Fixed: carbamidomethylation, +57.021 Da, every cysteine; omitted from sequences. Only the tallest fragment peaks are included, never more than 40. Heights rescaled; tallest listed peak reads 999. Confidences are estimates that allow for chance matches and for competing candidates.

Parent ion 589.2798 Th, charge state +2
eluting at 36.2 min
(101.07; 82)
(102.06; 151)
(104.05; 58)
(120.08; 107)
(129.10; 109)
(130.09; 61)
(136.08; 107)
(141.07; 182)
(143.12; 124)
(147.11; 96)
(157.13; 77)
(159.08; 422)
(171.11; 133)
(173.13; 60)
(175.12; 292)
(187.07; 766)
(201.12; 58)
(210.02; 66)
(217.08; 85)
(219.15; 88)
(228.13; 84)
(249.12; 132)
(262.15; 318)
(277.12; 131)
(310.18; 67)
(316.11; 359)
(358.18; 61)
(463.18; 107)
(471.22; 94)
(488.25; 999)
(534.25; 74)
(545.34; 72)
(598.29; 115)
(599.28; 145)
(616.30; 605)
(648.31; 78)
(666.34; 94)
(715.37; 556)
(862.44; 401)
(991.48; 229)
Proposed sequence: GEEFVQPESR, probability 0.99
Modifications: none; Monoisotopic mass: 1176.5411 Da; Matched intensity: 79%; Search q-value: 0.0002
Identified fragments: Imm-Q at 101.07 | Imm-E at 102.06 | Imm-F at 120.08 | a(2)+ at 159.08 | y(1)+ at 175.12 | b(2)+ at 187.07 | int(ES) at 217.08 | int(VQ) at 228.13 | int(EF-CO) at 249.12 | y(2)+ at 262.15 | int(EF) at 277.12 | b(3)+ at 316.11 | b(4)+ at 463.18 | y(4)-NH3+ at 471.22 | y(4)+ at 488.25 | y(5)-H2O+ at 598.29 | y(5)-NH3+ at 599.28 | y(5)+ at 616.30 | y(6)+ at 715.37 | y(7)+ at 862.44 | y(8)+ at 991.48

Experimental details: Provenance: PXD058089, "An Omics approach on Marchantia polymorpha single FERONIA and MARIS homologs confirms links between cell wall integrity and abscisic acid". Organism of origin: Marchantia polymorpha. Sample details: run type: fraction series; material: thallus with rhizoids; pooled conditions: Tak-1, Tak-2, Mpfer-1, Mpmri-1; extract: strong cation exchange fractionation; fraction: SCX fraction 5. Proteins were subjected to digestion with trypsin. Mass spectrometer: Q Exactive Plus. Fragmentation method: HCD.